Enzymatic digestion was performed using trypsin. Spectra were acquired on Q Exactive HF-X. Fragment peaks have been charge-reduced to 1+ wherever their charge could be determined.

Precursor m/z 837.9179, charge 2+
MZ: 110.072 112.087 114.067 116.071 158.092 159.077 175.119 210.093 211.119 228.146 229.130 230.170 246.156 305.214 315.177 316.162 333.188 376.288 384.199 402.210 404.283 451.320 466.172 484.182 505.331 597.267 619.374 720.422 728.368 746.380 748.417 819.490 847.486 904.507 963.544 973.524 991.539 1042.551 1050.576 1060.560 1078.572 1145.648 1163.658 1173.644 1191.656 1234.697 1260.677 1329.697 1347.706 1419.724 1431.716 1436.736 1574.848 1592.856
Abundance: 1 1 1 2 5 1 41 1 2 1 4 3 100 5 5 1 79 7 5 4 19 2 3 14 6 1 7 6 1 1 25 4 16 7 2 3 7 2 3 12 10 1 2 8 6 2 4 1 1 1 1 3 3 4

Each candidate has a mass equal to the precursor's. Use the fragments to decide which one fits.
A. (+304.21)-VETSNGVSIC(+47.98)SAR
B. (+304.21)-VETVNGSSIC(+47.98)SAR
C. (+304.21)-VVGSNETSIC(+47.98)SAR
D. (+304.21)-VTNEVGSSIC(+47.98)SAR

D fits best. A count of matched b and y ions gives 9 for A, 11 for B, 9 for C and 14 for D.

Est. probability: 0.90
Annotation: 112.087 -> imm(R-NH3); 158.092 -> y1-NH3; 159.077 -> internal SA; 175.119 -> y1; 228.146 -> y2-H2O; 229.130 -> y2-NH3; 246.156 -> y2; 305.214 -> cleaved tag; 315.177 -> y3-H2O; 316.162 -> y3-NH3; 333.188 -> y3; 376.288 -> a1; 404.283 -> b1; 466.172 -> y4-H2O; 484.182 -> y4; 505.331 -> b2; 597.267 -> y5; 619.374 -> b3; 720.422 -> a4; 748.417 -> b4; 819.490 -> a5; 847.486 -> b5; 904.507 -> b6; 963.544 -> a7; 973.524 -> b7-H2O; 991.539 -> b7; 1050.576 -> a8; 1060.560 -> b8-H2O; 1078.572 -> b8; 1163.658 -> a9; 1173.644 -> b9-H2O; 1191.656 -> b9